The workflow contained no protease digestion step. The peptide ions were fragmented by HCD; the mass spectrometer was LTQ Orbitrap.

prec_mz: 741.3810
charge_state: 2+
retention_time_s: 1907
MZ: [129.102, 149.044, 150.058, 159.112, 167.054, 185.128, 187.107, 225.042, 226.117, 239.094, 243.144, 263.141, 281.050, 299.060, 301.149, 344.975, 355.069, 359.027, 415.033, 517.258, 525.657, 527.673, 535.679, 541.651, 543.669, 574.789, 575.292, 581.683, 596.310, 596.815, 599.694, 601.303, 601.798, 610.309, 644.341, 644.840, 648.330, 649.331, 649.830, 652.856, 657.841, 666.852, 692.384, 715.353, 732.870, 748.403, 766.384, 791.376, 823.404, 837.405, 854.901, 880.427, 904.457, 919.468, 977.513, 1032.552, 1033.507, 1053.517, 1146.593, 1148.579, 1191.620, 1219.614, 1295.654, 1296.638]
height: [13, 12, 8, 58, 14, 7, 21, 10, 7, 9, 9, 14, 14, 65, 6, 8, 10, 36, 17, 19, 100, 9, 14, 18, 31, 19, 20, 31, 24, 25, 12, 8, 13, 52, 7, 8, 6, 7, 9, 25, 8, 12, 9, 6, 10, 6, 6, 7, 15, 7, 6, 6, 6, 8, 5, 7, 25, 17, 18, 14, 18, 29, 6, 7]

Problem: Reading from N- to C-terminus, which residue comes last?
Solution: Residue: methionine (M).

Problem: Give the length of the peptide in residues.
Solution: Residue count: 14.

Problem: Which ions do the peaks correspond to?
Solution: 150.058 y1 +M | 263.141 y2 +L | 1053.517 y10 | 1295.654 y12 +NK | 648.330 y12++ | 187.107 b2 +SV | 301.149 b3 +N | 748.403 b6 +KYR | 977.513 b9 +GTA | 1148.579 b11 +GN | 574.789 b11++ | 1219.614 b12 +A | 610.309 b12++ | 666.852 b13++ +L | 601.303 b12-H2O++ | 601.798 b12-NH3++ | 657.841 b13-H2O++ | 159.112 a2 | 1191.620 a12 | 732.870 p-NH3++ | 575.292 b11++ M+1 | 1296.638 y12 M+1

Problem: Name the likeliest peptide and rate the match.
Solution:
- SVNKYRGTAGNALM 99%

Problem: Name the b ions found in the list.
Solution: b2, b3, b6, b9, b11, b12 and b13.

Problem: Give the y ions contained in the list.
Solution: y1, y2, y10 and y12.

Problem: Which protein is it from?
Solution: Fibrinogen beta chain (FGB, P02675), residues 371 to 384.

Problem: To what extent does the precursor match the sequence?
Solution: With a calculated m/z of 741.3801, the error comes to +1.2 ppm.